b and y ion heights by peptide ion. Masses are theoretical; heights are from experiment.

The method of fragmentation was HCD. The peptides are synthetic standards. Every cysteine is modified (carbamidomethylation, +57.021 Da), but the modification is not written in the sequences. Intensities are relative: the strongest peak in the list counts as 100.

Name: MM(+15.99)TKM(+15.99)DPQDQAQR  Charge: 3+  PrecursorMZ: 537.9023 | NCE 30
[175.119:13] "y1"
[279.083:23] "b2"
[303.178:12] "y2"
[309.154:1] "y5++"
[374.215:31] "y3"
[380.131:6] "b3"
[385.648:20] "b6++"
[421.709:94] "y7++"
[434.174:6] "b7++"
[479.223:1] "y8++"
[498.203:7] "b8++"
[502.273:49] "y4"
[508.226:2] "b4"
[555.717:10] "b9++"
[616.788:10] "y10++"
[617.300:100] "y5"
[655.261:5] "b5"
[667.312:46] "y11++"
[740.830:31] "y12++"
[745.359:23] "y6"
[770.288:44] "b6"
[842.411:44] "y7"
[867.341:1] "b7"
[957.438:6] "y8"
[1104.474:8] "y9"

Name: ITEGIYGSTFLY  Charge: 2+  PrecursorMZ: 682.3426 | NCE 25
[182.081:100] "y1"
[215.139:12] "b2"
[295.165:50] "y2"
[401.203:21] "b4"
[442.234:7] "y3"
[514.287:21] "b5"
[677.350:10] "b6"
[687.335:4] "y6"
[850.398:35] "y7"
[922.452:21] "b9"
[1069.520:45] "b10"
[1182.604:11] "b11"

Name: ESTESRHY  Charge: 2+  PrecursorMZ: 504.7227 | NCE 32
[182.081:22] "y1"
[319.140:20] "y2"
[396.685:35] "y6++"
[414.186:29] "b7++"
[440.201:42] "y7++"
[562.273:91] "y4"
[690.305:24] "b6"
[691.316:88] "y5"
[792.363:100] "y6"
[879.396:27] "y7"

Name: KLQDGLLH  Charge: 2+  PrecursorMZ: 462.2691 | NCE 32
[156.077:100] "y1"
[242.186:7] "b2"
[269.161:24] "y2"
[370.245:3] "b3"
[382.245:2] "y3"
[439.266:11] "y4"
[485.272:4] "b4"
[542.293:2] "b5"
[554.293:11] "y5"
[655.377:11] "b6"
[682.352:12] "y6"
[768.461:11] "b7"
[795.436:19] "y7"

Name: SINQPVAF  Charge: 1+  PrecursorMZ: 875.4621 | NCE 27
[201.123:9] "b2"
[237.123:5] "y2"
[315.166:14] "b3"
[336.192:2] "y3"
[433.245:100] "y4"
[443.225:30] "b4"
[540.278:7] "b5"
[561.303:8] "y5"
[639.346:15] "b6"
[675.346:7] "y6"
[710.383:17] "b7"

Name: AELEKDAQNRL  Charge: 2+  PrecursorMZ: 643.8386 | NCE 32
[201.087:75] "b2"
[288.203:4] "y2"
[314.171:32] "b3"
[402.246:11] "y3"
[422.735:34] "y7++"
[443.214:13] "b4"
[487.257:28] "y8++"
[530.305:16] "y4"
[543.799:76] "y9++"
[571.309:2] "b5"
[578.291:12] "b10++"
[601.342:59] "y5"
[608.320:21] "y10++"
[686.336:13] "b6"
[716.369:100] "y6"
[757.373:4] "b7"
[844.464:77] "y7"
[885.431:3] "b8"
[973.506:56] "y8"
[1086.590:28] "y9"

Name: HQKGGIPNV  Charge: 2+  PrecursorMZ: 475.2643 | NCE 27
[118.086:3] "y1"
[232.129:8] "y2"
[266.125:16] "b2"
[311.177:4] "b6++"
[329.182:98] "y3"
[359.703:16] "b7++"
[394.220:11] "b3"
[416.725:27] "b8++"
[508.263:4] "b5"
[621.347:100] "b6"
[684.404:8] "y7"
[718.399:2] "b7"
[812.462:11] "y8"
[832.442:4] "b8"

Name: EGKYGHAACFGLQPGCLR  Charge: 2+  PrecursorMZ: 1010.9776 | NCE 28
[175.119:20] "y1"
[315.166:4] "b3"
[478.230:18] "b4"
[535.251:18] "b5"
[602.308:100] "y5"
[672.310:36] "b6"
[730.366:29] "y6"
[743.347:32] "b7"
[743.856:6] "y13++"
[772.366:6] "y14++"
[814.384:20] "b8"
[853.898:31] "y15++"
[900.472:28] "y8"
[917.946:17] "y16++"
[946.456:22] "y17++"
[974.415:4] "b9"
[1047.540:20] "y9"
[1121.483:5] "b10"
[1207.571:29] "y10"
[1278.608:36] "y11"
[1291.589:14] "b12"
[1349.645:46] "y12"
[1419.647:28] "b13"
[1486.704:10] "y13"
[1543.726:13] "y14"

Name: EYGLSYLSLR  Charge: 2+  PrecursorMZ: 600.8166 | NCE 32
[175.119:12] "y1"
[288.203:6] "y2"
[293.113:6] "b2"
[350.135:8] "b3"
[375.235:23] "y3"
[488.319:22] "y4"
[651.382:31] "y5"
[738.414:100] "y6"
[851.499:11] "y7"
[908.520:64] "y8"
[1071.583:3] "y9"

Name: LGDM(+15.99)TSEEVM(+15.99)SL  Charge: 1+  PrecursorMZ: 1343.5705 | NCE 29
[286.140:10] "b3"
[366.169:36] "y3"
[433.175:27] "b4"
[465.238:14] "y4"
[534.223:24] "b5"
[621.255:17] "b6"
[723.323:8] "y6"
[750.297:45] "b7"
[810.355:12] "y7"
[879.340:100] "b8"
[911.403:7] "y8"
[978.408:97] "b9"
[1058.438:3] "y9"
[1125.444:33] "b10"
[1212.476:16] "b11"
[1230.486:4] "y11"

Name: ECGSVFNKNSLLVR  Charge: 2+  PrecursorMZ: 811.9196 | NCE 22
[175.119:33] "y1"
[274.187:11] "y2"
[290.081:17] "b2"
[347.102:6] "b3"
[387.271:11] "y3"
[434.134:6] "b4"
[533.202:17] "b5"
[587.388:11] "y5"
[595.356:11] "y10++"
[638.872:11] "y11++"
[667.383:50] "y12++"
[680.271:6] "b6"
[701.430:44] "y6"
[747.398:100] "y13++"
[829.525:22] "y7"
[922.409:11] "b8"
[943.568:50] "y8"
[1090.637:72] "y9"
[1189.705:17] "y10"
[1333.759:17] "y12"
[1448.720:11] "b13"